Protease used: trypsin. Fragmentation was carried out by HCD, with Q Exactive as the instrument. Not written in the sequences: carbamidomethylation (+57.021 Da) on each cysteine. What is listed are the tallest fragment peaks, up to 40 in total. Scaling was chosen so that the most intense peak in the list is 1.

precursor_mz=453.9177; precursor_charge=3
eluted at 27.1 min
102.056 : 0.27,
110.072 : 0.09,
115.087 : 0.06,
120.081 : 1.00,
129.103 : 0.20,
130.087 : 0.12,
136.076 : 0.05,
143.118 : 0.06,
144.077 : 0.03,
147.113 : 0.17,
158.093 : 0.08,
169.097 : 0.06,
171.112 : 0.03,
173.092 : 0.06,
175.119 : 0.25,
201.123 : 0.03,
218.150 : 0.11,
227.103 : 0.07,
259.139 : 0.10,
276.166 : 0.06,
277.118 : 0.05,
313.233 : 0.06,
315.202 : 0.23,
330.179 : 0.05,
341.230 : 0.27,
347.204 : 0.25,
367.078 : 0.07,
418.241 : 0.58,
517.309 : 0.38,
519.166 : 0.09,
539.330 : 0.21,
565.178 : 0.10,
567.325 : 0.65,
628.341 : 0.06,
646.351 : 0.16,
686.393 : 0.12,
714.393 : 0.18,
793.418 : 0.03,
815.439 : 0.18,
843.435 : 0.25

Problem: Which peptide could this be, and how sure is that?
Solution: RLAPEFEVAATR (99%)

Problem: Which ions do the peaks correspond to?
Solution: 102.056 [imm. E] | 120.081 [imm. F] | 143.118 [internal-VA-CO] | 158.093 [y1-NH3] | 169.097 [internal-AP] | 171.112 [internal-VA] | 173.092 [internal-AT] | 175.119 [y1] | 227.103 [internal-PE] | 259.139 [y2-NH3] | 276.166 [y2] | 277.118 [internal-EF] | 313.233 [a3] | 330.179 [y3-NH3] | 341.230 [b3] | 347.204 [y3] | 418.241 [y4] | 517.309 [y5] | 539.330 [a5] | 567.325 [b5] | 628.341 [y6-H2O] | 646.351 [y6] | 686.393 [a6] | 714.393 [b6] | 793.418 [y7] | 815.439 [a7] | 843.435 [b7]